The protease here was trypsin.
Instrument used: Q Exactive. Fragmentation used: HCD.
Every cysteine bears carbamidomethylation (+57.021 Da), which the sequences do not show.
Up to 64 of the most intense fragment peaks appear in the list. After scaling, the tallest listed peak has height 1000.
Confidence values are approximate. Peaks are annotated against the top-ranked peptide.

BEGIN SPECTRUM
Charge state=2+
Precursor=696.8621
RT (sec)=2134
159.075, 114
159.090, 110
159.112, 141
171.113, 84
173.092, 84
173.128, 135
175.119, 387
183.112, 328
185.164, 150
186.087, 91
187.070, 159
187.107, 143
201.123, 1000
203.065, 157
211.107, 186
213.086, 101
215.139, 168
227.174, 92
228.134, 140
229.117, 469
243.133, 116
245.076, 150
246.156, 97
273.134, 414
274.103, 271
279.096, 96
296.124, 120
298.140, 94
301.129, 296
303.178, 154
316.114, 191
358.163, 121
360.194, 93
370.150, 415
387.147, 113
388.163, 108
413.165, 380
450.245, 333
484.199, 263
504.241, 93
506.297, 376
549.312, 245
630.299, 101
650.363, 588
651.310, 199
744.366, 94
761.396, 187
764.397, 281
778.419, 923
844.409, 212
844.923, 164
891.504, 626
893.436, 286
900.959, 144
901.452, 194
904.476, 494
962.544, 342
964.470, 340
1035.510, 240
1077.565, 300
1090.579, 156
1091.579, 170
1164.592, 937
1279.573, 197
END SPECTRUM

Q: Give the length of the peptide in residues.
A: Length: 12 residues.

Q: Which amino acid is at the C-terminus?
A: R = arginine.

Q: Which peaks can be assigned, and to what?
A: 201.123 -> a2; 1164.592 -> y10; 778.419 -> y6; 891.504 -> y7; 650.363 -> y5; 229.117 -> b2; 175.119 -> y1; 413.165 -> b4-H2O; 962.544 -> y8; 450.245 -> y3; 1077.565 -> y9; 274.103 -> int(SDA); 484.199 -> b5-H2O; 549.312 -> y4; 844.409 -> b8; 761.396 -> y6-NH3; 211.107 -> b2-H2O; 187.070 -> int(DA); 203.065 -> int(SD); 303.178 -> y2; 187.107 -> int(VS); 159.112 -> int(VS-CO); 159.075 -> int(DA-CO); 298.140 -> b3-H2O

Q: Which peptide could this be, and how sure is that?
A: EVSDALQTVFQR
Assignment confidence: 99%

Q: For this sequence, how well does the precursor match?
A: By calculation the m/z is 696.8595, which means an error of +3.7 ppm.

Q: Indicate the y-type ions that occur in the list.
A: y1, y2, y3, y4, y5, y6, y7, y8, y9 and y10.

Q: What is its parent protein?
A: Uncharacterized protein At1g47420, mitochondrial-like (LOC104232063, A0A1U7WU74, Nicotiana sylvestris), residues 167 to 178.